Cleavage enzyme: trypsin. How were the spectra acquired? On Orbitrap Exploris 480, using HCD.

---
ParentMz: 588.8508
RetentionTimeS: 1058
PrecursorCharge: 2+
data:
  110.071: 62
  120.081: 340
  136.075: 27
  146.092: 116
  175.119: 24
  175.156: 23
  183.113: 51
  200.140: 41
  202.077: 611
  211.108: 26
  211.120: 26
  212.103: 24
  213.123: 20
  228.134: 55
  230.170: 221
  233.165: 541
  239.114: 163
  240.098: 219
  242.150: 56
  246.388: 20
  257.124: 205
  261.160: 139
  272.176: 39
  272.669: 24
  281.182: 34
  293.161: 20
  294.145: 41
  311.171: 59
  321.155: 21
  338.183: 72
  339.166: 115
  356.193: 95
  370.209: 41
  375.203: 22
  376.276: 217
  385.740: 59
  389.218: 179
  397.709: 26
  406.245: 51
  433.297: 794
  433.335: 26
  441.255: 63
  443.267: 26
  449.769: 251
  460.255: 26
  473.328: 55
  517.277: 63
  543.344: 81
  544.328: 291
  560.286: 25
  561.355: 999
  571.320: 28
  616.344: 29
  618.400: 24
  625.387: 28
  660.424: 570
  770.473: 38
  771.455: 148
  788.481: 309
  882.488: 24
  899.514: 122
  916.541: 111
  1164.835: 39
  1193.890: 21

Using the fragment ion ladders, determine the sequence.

Precursor: m/z 588.8508; charge: 2+; neutral mass: 1175.687 Da.

The y series is read from the C-terminus and starts from water plus a proton (19.018):
y1 376.276: +357.258 = K(+229.16)
y2 433.297: +57.021 = G
y3 561.355: +128.058 = Q
y4 660.424: +99.069 = V
y5 788.481: +128.057 = Q
y6 916.541: +128.060 = Q
Last y ion to MH+: 260.15 = perhaps F + L/I (order unknown)

b ladder as read from the N-terminus, with a proton (1.007) as the base:
b2 261.160: +260.153 = perhaps F + L/I (order unknown)
b3 389.218: +128.058 = Q
b4 517.277: +128.059 = Q
b5 616.344: +99.067 = V
Last b ion to MH+ minus water: 542.34 = an unassigned stretch

So far the sequence reads (260.153 Da)QQVQGK(+229.16), with masses in place of the unread parts.

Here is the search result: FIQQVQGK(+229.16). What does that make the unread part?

FI accounts for the 260.153 gap (calc. 260.152).
Whole peptide: calculated 1175.687 Da, measured 1175.687.

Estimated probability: 99%
Peaks accounted for: y1 +K(+229.16) 376.276, y2 +G 433.297, y3 +Q 561.355, y4 +V 660.424, y5 +Q 788.481, y6 +Q 916.541, b2 +FI 261.160, b3 +Q 389.218, b4 +Q 517.277, b5 +V 616.344, y3-H2O 543.344, y3-NH3 544.328, y5-NH3 771.455, y6-NH3 899.514, a2 233.165, int(QV-CO) 200.140, int(QV) 228.134, int(IQ) 242.150, int(QQ) 257.124, int(QQV) 356.193, int(IQQ) 370.209, imm(F) 120.081, tag ion 230.170